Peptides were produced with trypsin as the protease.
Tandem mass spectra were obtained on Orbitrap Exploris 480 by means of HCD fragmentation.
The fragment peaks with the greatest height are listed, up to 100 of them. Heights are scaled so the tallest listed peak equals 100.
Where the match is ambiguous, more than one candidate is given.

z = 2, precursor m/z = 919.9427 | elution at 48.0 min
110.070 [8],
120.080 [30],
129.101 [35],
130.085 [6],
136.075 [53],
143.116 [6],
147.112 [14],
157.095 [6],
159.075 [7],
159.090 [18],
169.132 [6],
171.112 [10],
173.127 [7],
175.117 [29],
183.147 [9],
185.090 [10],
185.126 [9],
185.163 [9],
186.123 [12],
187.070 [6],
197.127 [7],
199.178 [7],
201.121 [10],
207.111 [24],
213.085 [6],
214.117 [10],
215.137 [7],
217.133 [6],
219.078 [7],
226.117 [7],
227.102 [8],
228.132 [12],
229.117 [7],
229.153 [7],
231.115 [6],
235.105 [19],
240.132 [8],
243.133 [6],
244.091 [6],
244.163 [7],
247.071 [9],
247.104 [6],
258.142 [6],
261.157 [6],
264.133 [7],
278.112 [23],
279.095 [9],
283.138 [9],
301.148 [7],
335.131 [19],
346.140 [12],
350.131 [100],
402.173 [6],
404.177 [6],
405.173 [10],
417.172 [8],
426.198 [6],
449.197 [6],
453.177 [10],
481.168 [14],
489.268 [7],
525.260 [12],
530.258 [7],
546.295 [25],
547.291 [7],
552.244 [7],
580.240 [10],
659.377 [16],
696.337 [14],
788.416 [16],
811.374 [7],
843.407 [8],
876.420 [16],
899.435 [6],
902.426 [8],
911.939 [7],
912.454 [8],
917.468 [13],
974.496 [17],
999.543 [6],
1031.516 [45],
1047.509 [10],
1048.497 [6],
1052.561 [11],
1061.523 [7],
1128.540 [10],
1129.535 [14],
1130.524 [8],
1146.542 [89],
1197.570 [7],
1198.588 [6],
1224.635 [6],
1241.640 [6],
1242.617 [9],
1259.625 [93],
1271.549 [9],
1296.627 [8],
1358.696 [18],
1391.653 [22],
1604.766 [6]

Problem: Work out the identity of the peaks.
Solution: y1 (175.117); y5 (489.268); y6 (546.295); y7 (659.377); y8 (788.416); y9 (974.496); y10 (1031.516); y11 (1146.542); y12 (1259.625); y13 (1358.696); y15 (1604.766); b2 (235.105); b3 (350.131); b4 (481.168); b5 (580.240); y11-18 (1128.540); a2 (207.111); a4 (453.177); a5 (552.244); IG-28 internal (143.116); IG internal (171.112); SI-28 internal (173.127); SI internal (201.121); EI-28 internal (215.137); DM-28 internal (219.078); IGG internal (228.132); LN(+0.98) internal (229.117); MV internal (231.115); GSI-18 internal (240.132); EI internal (243.133); DM internal (247.071); GSI internal (258.142); YD internal (279.095); DMV internal (346.140); imm Y (136.075); imm W (159.090)

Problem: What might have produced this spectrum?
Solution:
* AYDMVLN(+0.98)GWEIGGGSIR: 0.99

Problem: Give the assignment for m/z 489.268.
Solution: The signal at m/z 489.268 corresponds to y5, namely the last 5 residues (GGSIR), charge 1+.

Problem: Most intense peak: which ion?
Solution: The peak at m/z 350.131 comes from b3, that is, the first 3 residues (AYD), charge 1+.